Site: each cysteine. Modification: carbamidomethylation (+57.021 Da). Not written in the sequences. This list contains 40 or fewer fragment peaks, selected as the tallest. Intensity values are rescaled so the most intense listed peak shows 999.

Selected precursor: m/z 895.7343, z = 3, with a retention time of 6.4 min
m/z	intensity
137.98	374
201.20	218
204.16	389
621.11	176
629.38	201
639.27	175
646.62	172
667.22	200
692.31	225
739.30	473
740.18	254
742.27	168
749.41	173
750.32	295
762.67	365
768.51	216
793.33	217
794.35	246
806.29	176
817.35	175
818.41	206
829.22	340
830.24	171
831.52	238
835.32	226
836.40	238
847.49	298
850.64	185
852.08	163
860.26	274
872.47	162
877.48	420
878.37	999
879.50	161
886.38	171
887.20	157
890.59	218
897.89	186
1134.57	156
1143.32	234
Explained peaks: {"b2 or b4++": 201.20, "y12++": 692.31, "y13++": 742.27, "y6": 749.41, "y14-H2O++": 768.51, "y7-H2O": 818.41, "y7": 836.40}
Proposed peptide: AEAEENEKETAVSTEDDSHHKAEK picked at isotope +1
Reliability: tentative, 50%
Alternative assignments: AEAEEN[+0.9840]EKETAVSTEDDSHHKAEK, speculative, 10%
Observed mass: 2684.181 Da (M+1 peak)

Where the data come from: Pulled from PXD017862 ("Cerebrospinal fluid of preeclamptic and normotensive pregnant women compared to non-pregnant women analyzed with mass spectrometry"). The biological material was derived from Homo sapiens. Sample details: material: cerebrospinal fluid; clinical group: non-pregnant. The proteins underwent trypsin digestion. Tandem mass spectra were obtained on Orbitrap Fusion Lumos by means of HCD fragmentation. Fragment m/z values are accurate only to about 0.5.